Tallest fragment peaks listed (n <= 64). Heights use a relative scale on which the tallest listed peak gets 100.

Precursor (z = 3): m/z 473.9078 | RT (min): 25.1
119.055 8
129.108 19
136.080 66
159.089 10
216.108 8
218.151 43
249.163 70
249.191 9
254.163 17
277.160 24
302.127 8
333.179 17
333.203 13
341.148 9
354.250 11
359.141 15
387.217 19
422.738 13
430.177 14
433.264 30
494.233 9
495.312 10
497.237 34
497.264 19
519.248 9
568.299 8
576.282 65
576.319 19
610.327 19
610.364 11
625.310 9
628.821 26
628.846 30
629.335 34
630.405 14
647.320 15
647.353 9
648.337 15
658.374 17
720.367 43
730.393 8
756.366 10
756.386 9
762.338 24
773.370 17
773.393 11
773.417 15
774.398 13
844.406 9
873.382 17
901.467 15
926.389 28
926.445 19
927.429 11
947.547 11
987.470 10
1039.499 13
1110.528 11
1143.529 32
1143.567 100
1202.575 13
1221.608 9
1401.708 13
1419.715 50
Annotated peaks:
218.15 y2
333.18 y3
519.25 y4
576.28 y5
647.32 y6
762.34 y7
987.47 y9
494.23 y9++
1143.57 y10
628.82 y11++
277.16 b2
433.26 b3
658.37 b5
773.39 b6
387.22 b6++
844.41 b7
422.74 b7++
901.47 b8
1202.58 b10
873.38 y8-NH3
756.37 b6-NH3
136.08 a1
249.16 a2
1419.72 parent
254.16 internal RP
341.15 internal PQD
359.14 internal GWD
430.18 internal DAGW
495.31 internal IRPQ
Peptide: YIRPQDAGWDAK - secure
Mass error: +5.1 ppm | Intensity explained: 57% | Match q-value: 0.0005

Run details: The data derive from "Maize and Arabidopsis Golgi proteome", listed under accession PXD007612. The study covers Arabidopsis thaliana and Zea mays. Digestion of the proteins employed trypsin. For these measurements the instrument was TripleTOF 5600.